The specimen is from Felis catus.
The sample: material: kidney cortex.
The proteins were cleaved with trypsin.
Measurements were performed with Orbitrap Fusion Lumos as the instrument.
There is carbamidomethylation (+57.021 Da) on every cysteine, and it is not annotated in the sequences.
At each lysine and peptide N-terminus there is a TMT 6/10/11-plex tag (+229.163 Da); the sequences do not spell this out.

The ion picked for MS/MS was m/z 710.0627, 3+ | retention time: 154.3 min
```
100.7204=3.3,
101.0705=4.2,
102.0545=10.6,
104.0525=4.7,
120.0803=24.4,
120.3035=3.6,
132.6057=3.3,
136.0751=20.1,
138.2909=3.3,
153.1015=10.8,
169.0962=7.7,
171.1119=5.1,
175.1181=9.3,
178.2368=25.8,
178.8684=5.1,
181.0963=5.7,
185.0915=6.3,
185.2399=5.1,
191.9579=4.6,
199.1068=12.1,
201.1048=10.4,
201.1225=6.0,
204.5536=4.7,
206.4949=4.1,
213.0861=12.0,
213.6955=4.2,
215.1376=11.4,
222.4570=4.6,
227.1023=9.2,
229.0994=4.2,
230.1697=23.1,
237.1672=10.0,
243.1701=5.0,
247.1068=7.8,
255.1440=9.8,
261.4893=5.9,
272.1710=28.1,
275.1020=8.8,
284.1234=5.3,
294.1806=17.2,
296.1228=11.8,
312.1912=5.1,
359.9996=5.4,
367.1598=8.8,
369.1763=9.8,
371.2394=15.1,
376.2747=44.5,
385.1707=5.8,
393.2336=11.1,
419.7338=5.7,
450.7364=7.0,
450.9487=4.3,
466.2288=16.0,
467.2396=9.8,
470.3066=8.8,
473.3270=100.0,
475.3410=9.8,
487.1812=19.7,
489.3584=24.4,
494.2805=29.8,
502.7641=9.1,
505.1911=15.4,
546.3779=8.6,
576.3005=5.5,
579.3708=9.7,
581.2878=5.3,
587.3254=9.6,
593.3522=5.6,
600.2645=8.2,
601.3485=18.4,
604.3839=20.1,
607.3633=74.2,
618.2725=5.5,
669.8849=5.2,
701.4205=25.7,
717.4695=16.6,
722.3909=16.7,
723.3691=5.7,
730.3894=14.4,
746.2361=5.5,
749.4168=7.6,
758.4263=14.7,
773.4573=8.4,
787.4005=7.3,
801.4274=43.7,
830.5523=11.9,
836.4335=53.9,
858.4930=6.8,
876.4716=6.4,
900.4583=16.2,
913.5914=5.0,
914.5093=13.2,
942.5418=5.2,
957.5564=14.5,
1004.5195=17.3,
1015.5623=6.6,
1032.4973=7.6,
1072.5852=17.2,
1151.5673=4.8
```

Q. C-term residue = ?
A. Lysine, i.e. K.

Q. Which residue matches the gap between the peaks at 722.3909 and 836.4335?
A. The spacing of 114.0426 matches asparagine (N), whose residue mass is 114.0429.

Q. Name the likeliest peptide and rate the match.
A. SYLENPAFM[Oxidation]LLDLK, 99%

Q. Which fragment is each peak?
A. 102.0545: immonium E, 104.0525: immonium M, 120.0803: immonium F, 136.0751: immonium Y, 230.1697: tag ion, 294.1806: y3-NH3^2, 376.2747: y1, 489.3584: y2, 593.3522: b3, 604.3839: y3, 717.4695: y4, 722.3909: b4, 830.5523: y5, 836.4335: b5, 913.5914: y6-CH4SO, 1004.5195: b7

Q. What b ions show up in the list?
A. b3, b4, b5 and b7.

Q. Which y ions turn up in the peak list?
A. y1, y2, y3, y4 and y5.

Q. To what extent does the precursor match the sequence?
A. Calculated m/z: 710.0637; error: -1.4 ppm.